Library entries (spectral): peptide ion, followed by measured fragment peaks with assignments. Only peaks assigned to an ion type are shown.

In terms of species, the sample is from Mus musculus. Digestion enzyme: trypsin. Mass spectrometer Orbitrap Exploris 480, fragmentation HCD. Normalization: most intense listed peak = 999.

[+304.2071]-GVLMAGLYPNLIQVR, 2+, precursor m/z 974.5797
136.076 262 imm(Y)
158.093 138 y1-NH3
175.120 572 y1
212.104 343 internal-PN
242.151 114 internal-IQ
305.215 342 cleaved tag
325.188 407 internal-PNL
362.236 637 b1
385.221 88 y3-NH3
402.247 151 y3
433.310 482 a2
438.272 157 internal-PNLI
461.306 843 b2
515.331 135 y4
546.396 123 a3
566.332 140 internal-PNLIQ
574.391 999 b3
628.418 108 y5
705.432 571 b4
725.434 124 y6-NH3
776.471 387 b5
822.487 203 y7-NH3
833.492 623 b6
839.514 724 y7
918.582 110 a7
946.577 627 b7
985.547 108 y8-NH3
1002.576 417 y8
1081.644 95 a8
1109.640 497 b8
1115.663 139 y9
1172.683 727 y10
1243.720 680 y11
1374.760 606 y12
1487.845 696 y13
1586.915 116 y14
Reliability: secure, 99%

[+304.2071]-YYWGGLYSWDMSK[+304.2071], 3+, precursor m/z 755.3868
104.053 28 imm(M)
115.051 32 internal-GG
136.076 734 imm(Y)
159.092 597 imm(W)
219.080 34 internal-MS
223.108 48 internal-YS-CO
228.134 24 internal-GGL
233.092 26 internal-YS-H2O
246.124 136 internal-SW-CO
251.103 82 internal-YS
256.108 23 internal-SW-H2O
274.119 105 internal-SW
301.130 26 internal-WGG
302.114 94 internal-WD
305.214 120 cleaved tag
389.146 102 internal-SWD
440.283 88 a1
451.320 394 y1
468.278 338 b1
520.342 37 y2-H2O
538.353 570 y2
603.348 67 a2
631.343 409 b2
669.394 338 y3
766.409 31 y4-H2O
784.421 322 y4
789.428 87 a3
817.423 171 b3
874.445 169 b4
903.471 49 a5
931.466 999 b5
970.502 67 y5
1016.555 176 a6
1044.550 399 b6
1057.534 49 y6
1179.617 25 a7
1207.612 60 b7
1276.633 61 b8-H2O
1294.647 21 b8
Reliability: secure, 99%

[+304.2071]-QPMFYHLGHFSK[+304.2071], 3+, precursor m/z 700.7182
110.072 999 imm(H)
120.081 137 imm(F)
136.076 216 imm(Y)
167.093 53 internal-GH-CO
195.088 103 internal-GH
223.156 49 internal-HL-CO
229.101 54 internal-PM
251.151 54 internal-HL
257.140 55 internal-HF-CO
273.135 49 internal-YH-CO
285.135 48 internal-HF
301.130 42 internal-YH
305.214 150 cleaved tag
308.172 95 internal-HLG
342.156 53 internal-GHF
376.169 84 internal-PMF
405.278 122 a1
411.745 47 y4(2+)
433.273 666 b1
451.320 229 y1
530.327 37 b2
538.353 404 y2
539.233 34 internal-PMFY
554.783 114 b6(2+)
565.327 32 y7(2+)
611.326 39 b7(2+)
633.372 42 a3
639.836 62 b8(2+)
661.368 278 b3
676.293 77 internal-PMFYH
685.423 375 y3
780.442 113 a4
789.377 41 internal-PMFYHL
808.437 476 b4
822.483 126 y4
834.441 38 y11(2+)
834.942 48 y11(2+) isotope
879.503 250 y5
943.506 126 a5
971.501 490 b5
992.589 94 y6
1080.566 35 a6
1108.560 68 b6
1129.644 52 y7
Reliability: secure, 99%

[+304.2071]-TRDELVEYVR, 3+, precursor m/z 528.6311
102.056 111 imm(E)
112.087 89 imm(R-NH3)
136.076 999 imm(Y)
158.093 174 y1-NH3
175.119 775 y1
257.161 77 y2-NH3
305.215 97 cleaved tag
389.723 70 y6(2+)
403.721 56 b4(2+)
437.252 176 y3
460.264 67 b5(2+)
509.799 78 b6(2+)
566.295 151 y4
574.319 246 b7(2+)
655.853 64 b8(2+)
660.366 70 b3-NH3
665.364 190 y5
778.448 146 y6
789.409 102 b4-NH3
907.492 117 y7
1022.518 116 y8
Reliability: secure, 99%

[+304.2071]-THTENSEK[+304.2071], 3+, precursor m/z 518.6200
102.056 79 imm(E)
110.072 999 imm(H)
203.103 115 internal-TE-CO
213.088 48 internal-TE-H2O
221.104 63 internal-HT-H2O
231.098 155 internal-TE
239.114 99 internal-HT
263.159 58 b2-H2O(2+)
272.165 571 b2(2+)
305.214 260 cleaved tag
313.683 743 b3-H2O(2+)
322.689 390 b3(2+)
378.205 182 b4-H2O(2+)
378.268 76 a1
387.211 132 b4(2+)
406.262 860 b1
435.226 105 b5-H2O(2+)
444.232 81 b5(2+)
451.321 717 y1
478.743 72 b6-H2O(2+)
515.327 207 a2
525.312 90 b2-H2O
543.323 466 b2
562.354 100 y2-H2O
580.364 307 y2
626.361 56 b3-H2O
644.370 114 b3
649.388 51 y3-H2O
667.397 376 y3
764.415 52 y4-NH3
773.415 60 b4
781.441 279 y4
893.460 55 y5-NH3
910.484 116 y5
1011.530 71 y6
Reliability: secure, 99%

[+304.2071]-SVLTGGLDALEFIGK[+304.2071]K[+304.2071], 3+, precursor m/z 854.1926
120.081 349 imm(F)
216.098 89 internal-TGG
286.140 97 internal-GLD
305.214 577 cleaved tag
343.162 244 internal-GGLD
392.247 723 b1
451.320 879 y1
463.321 202 a2
470.826 259 y3(2+)
473.305 155 b2-H2O
490.333 132 internal-GK[+304.2071]
491.316 782 b2
527.369 149 y4(2+)
576.405 157 a3
600.904 175 y5(2+)
604.400 999 b3
665.424 141 y6(2+)
687.438 108 b4-H2O
705.448 715 b4
721.966 107 y7(2+)
757.485 164 y8(2+)
762.469 288 b5
819.492 809 b6
883.624 187 y2
932.577 237 b7
940.646 845 y3
1047.604 811 b8
1053.730 319 y4
1118.640 557 b9
1200.799 264 y5
1231.724 222 b10
1329.841 229 y6
1360.767 320 b11
1442.929 97 y7
1507.838 170 b12
1620.920 94 b13
Reliability: secure, 99%